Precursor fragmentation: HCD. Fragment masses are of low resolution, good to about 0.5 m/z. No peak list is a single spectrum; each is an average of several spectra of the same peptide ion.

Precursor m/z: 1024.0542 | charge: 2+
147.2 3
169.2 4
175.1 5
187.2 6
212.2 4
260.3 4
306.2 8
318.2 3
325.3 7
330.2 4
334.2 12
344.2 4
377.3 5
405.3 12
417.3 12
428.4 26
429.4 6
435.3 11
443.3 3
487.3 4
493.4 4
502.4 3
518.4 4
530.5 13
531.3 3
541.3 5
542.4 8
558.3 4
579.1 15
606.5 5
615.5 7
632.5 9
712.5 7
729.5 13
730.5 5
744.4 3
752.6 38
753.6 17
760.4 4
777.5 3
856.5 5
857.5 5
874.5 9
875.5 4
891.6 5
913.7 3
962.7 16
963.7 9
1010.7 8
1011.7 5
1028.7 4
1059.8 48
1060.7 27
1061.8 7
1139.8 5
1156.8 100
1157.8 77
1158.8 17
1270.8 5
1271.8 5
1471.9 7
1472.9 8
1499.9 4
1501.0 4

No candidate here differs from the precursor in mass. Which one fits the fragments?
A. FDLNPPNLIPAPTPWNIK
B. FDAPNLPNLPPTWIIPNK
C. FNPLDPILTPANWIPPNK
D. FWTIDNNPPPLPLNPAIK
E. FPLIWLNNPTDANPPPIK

D fits best. b and y ions matched: 3 for A, 3 for B, 4 for C, 17 for D and 2 for E.

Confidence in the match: firm
Annotation: 147.2 y1 | 260.3 y2 | 428.4 y4 | 542.4 y5 | 752.6 y7 | 962.7 y9 | 1059.8 y10 | 1156.8 y11 | 579.1 y11^2+ | 1270.8 y12 | 1499.9 y14 | 857.5 y16^2+ | 334.2 b2 | 435.3 b3 | 777.5 b6 | 891.6 b7 | 1139.8 y11-17 | 417.3 b3-18 | 760.4 b6-17 | 874.5 b7-17 | 306.2 a2 | 530.5 y10^2+ or b4-18 | 429.4 y4 13C | 753.6 y7 13C | 875.5 b7-17 13C | 963.7 y9 13C | 1060.7 y10 13C | 1157.8 y11 13C | 1271.8 y12 13C | 1501.0 y14 13C